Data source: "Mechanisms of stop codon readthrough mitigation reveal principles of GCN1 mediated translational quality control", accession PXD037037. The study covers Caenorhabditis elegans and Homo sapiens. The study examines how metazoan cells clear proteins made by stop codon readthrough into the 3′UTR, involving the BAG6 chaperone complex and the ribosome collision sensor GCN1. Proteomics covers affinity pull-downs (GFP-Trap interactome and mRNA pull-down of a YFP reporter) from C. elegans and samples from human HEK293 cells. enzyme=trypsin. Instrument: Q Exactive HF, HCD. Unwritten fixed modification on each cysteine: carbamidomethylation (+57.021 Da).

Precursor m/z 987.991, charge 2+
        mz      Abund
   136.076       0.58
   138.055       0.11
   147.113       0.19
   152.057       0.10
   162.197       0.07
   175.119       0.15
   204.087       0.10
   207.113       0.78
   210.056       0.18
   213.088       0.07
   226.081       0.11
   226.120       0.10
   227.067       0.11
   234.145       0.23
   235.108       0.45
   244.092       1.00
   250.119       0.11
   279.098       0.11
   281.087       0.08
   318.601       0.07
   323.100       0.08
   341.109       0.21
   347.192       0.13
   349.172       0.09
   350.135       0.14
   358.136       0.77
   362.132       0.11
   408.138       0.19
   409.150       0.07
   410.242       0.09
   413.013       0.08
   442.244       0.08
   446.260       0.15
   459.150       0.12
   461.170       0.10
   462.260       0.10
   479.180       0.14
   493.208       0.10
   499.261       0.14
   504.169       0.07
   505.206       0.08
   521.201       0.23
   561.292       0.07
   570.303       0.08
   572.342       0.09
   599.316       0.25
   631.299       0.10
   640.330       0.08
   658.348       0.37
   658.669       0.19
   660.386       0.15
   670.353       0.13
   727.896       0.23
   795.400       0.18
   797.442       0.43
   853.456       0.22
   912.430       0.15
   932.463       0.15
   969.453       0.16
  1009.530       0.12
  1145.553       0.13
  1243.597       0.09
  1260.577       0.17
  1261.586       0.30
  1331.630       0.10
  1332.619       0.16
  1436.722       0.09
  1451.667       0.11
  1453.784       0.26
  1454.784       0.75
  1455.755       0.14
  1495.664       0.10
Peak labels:
* 244.092 = b2
* 358.136 = b3
* 1454.784 = y14
* 136.076 = Y immonium
* 658.348 = y6
* 521.201 = b4
* 727.896 = y14(2+)
* 341.109 = b3-NH3
* 147.113 = y1
* 795.400 = y7
* 446.260 = y4
* 932.463 = y8
* 912.430 = b9-H2O
* 670.353 = y13-H2O(2+)
* 347.192 = y3
* 227.067 = b2-NH3
* 226.081 = b2-H2O
* 226.120 = PGA internal
* 493.208 = a4
* 410.242 = PGAIA internal
* 640.330 = y6-H2O
* 504.169 = b4-NH3
* 561.292 = y5
* 213.088 = PN[Deamidated] internal
Best hit: DQNYPGAIAIHHPN[Deamidated]VAEK
How sure: confident, 99%
Calculated monoisotopic mass: 1973.9595 Da | Bonds covered: 10 of 17 | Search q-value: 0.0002 | Protein match: Protease 1 (P15636) | Measured neutral mass: 1973.967 Da